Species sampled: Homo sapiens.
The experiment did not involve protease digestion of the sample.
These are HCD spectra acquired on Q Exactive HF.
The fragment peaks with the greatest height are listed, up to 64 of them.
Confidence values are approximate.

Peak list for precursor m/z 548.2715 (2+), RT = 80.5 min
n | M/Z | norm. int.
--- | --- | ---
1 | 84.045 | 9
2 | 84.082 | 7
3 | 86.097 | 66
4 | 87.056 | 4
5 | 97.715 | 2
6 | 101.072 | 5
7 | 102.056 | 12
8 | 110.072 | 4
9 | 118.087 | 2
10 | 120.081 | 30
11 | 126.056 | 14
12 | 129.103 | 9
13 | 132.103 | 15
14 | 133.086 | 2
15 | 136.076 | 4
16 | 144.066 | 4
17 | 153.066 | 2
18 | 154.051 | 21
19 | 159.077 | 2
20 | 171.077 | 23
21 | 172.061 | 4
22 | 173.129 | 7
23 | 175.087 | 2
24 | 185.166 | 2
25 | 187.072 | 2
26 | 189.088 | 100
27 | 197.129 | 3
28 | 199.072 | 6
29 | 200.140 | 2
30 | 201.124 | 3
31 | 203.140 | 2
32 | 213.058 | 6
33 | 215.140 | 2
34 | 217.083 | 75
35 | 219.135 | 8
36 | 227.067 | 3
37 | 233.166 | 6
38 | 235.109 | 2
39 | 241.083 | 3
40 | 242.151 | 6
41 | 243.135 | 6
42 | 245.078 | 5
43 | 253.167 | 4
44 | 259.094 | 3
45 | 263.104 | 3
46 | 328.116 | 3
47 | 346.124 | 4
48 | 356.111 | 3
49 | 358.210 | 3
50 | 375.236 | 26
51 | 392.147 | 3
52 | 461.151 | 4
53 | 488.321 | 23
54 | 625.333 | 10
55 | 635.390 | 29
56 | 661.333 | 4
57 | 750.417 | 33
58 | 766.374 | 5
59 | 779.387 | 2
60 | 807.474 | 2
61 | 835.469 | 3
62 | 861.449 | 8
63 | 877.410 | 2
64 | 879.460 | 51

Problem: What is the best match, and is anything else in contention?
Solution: SEEDFIRSL
Reliability: secure

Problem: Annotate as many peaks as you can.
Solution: 132.103 is y1, 219.135 is y2, 375.236 is y3, 488.321 is y4, 635.390 is y5, 750.417 is y6, 879.460 is y7, 217.083 is b2, 346.124 is b3, 461.151 is b4, 877.410 is b7, 201.124 is y2-H2O, 358.210 is y3-NH3, 861.449 is y7-H2O, 199.072 is b2-H2O, 328.116 is b3-H2O, 189.088 is a2, 227.067 is internal ED-H2O, 235.109 is internal DF-CO, 241.083 is internal EE-H2O, 245.078 is internal ED, 259.094 is internal EE, 263.104 is internal DF, 392.147 is internal EDF, 84.045 is imm E-H2O, 86.097 is imm L/I, 102.056 is imm E, 120.081 is imm F

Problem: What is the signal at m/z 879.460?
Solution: The signal at m/z 879.460 is annotated y7: the last 7 residues (EDFIRSL), charge 1+.